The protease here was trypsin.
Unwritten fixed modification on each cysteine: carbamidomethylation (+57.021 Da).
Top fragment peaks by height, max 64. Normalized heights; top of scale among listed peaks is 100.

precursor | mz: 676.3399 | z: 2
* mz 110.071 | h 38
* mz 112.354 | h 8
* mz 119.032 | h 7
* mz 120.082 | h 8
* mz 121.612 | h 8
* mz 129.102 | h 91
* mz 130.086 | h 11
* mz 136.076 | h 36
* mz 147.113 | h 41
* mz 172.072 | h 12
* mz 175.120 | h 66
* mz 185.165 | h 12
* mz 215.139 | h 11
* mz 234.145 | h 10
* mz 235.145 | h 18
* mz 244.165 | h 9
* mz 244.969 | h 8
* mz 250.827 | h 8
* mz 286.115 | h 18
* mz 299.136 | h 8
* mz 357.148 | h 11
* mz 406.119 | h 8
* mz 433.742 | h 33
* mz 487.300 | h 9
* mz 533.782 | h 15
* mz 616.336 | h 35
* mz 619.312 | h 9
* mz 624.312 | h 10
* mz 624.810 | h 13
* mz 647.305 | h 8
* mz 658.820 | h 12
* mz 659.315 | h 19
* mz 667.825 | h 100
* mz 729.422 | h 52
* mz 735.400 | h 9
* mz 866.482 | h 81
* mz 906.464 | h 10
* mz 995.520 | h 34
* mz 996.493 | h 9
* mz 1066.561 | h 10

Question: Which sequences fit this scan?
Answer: NGNAEHLENVVR
Confidence: 99%
Alternatives: none

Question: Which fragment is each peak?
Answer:
667.83,precursor-NH3^2
866.48,y7
175.12,y1
729.42,y6
110.07,imm H
616.34,y5
995.52,y8
433.74,y7^2
286.12,b3
533.78,y9^2
172.07,b2
357.15,b4
1066.56,y9
619.31,y11^2
487.30,y4

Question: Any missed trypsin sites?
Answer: It has none.